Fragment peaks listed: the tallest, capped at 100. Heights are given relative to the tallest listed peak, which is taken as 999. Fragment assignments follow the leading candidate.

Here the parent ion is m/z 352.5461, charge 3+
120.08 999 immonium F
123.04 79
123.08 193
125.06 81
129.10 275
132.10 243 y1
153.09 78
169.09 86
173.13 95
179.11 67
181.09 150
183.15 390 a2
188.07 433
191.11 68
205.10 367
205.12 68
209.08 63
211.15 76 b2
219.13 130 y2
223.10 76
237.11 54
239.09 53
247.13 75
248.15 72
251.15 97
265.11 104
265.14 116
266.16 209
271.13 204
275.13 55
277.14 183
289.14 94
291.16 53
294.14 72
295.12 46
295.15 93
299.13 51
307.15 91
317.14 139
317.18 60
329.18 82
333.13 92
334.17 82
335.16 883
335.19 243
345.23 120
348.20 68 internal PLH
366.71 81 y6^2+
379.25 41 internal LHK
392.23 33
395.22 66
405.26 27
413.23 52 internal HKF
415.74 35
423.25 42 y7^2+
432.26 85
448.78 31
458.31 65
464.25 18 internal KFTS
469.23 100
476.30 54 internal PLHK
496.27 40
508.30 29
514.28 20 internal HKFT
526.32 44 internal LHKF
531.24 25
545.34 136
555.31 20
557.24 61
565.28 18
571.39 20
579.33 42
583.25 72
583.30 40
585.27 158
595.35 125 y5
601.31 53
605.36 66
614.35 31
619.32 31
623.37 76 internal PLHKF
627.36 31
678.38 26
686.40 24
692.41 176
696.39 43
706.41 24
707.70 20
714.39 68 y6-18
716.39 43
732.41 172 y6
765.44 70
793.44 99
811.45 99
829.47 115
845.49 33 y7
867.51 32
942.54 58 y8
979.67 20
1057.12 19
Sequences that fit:
1. IPLHKFTSI - secure, 99%
PTMs: none
Formula: C51H82N12O12
Calculated monoisotopic mass: 1054.6175 Da
Mass error: -1.0 ppm
Intensity explained: 27%
Backbone bonds with an ion: 6 of 8
Source protein: Cathepsin D (CTSD, P07339)
Position in protein: 24-32
Measured neutral mass: 1054.616 Da

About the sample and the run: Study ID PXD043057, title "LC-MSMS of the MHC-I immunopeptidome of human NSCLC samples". Source species: Homo sapiens. The sample: material: lung tumor tissue; clinical group: non-small cell lung carcinoma; extract: MHC class I immunoprecipitation (W6/32), eluted peptides. Prep note: protease digestion skipped. Spectra were acquired on orbitrap.